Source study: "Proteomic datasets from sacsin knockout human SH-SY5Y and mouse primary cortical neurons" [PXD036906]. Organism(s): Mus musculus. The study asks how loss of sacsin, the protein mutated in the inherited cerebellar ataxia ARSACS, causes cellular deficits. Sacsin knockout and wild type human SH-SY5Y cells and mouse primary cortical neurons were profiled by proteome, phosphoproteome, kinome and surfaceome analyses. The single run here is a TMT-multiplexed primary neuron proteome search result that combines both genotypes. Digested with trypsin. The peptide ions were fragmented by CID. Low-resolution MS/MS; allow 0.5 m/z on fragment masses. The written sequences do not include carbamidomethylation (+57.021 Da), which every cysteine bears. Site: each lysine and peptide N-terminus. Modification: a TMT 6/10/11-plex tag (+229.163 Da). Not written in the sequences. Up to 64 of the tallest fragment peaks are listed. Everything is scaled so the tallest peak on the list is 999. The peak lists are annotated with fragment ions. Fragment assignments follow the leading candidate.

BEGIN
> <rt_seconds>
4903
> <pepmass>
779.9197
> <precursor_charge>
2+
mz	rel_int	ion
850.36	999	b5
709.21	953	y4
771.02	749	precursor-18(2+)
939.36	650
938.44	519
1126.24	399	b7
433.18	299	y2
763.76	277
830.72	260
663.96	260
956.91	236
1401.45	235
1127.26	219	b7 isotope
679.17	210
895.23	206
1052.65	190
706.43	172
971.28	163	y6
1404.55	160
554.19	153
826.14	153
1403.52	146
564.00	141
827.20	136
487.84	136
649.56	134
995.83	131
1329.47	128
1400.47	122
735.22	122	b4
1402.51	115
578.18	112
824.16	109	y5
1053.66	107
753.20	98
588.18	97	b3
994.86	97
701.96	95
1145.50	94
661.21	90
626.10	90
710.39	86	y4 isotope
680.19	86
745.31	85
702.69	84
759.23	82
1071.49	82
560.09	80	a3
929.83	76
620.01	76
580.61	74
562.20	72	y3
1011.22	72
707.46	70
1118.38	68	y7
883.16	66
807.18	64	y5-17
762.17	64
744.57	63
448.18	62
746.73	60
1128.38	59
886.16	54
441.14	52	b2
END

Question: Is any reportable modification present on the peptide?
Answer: Negative.

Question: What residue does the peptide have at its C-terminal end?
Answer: The residue is lysine (K).

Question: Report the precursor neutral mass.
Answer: 1557.825 Da, i.e. (m/z − 1.00728) × 2.

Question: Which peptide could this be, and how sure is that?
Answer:
* PNFFDFEGK 0.99

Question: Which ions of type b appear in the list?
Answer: b2, b3, b4, b5 and b7.